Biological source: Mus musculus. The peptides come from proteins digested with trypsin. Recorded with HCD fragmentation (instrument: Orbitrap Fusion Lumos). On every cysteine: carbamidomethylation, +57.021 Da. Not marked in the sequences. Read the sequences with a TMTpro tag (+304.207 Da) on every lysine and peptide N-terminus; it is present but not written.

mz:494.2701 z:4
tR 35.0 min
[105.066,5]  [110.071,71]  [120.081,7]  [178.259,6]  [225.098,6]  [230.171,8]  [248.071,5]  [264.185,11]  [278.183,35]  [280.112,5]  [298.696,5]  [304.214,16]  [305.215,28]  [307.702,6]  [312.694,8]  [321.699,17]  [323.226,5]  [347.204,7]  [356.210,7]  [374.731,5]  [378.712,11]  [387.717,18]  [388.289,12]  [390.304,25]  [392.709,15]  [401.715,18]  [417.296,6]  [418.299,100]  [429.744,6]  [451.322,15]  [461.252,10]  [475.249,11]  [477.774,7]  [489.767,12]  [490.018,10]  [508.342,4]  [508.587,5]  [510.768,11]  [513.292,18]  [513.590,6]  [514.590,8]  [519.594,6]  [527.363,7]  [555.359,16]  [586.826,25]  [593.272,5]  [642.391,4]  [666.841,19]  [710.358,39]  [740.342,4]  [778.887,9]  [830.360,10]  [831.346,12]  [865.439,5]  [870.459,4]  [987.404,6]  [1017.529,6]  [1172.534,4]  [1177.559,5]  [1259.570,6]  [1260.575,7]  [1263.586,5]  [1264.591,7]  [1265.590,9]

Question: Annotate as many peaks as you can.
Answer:
110.071  immonium H
120.081  immonium F
225.098  HS internal
248.071  SC internal
278.183  b2²⁺
304.214  y2²⁺
305.215  tag ion
312.694  b3-H2O²⁺
321.699  b3²⁺
390.304  a1
392.709  b4-H2O²⁺
401.715  b4²⁺
418.299  b1
451.322  y1
475.249  b5²⁺
477.774  y5²⁺
489.767  precursor-H2O⁴⁺
490.018  precursor-NH3⁴⁺
508.587  b10³⁺
510.768  b6²⁺
513.292  y6²⁺
519.594  y10³⁺
527.363  a2
555.359  b2
586.826  y7²⁺
642.391  b3
666.841  y8²⁺
710.358  y9²⁺
778.887  y10²⁺

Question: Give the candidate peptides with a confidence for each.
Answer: IHSCFAMTDRK (0.99)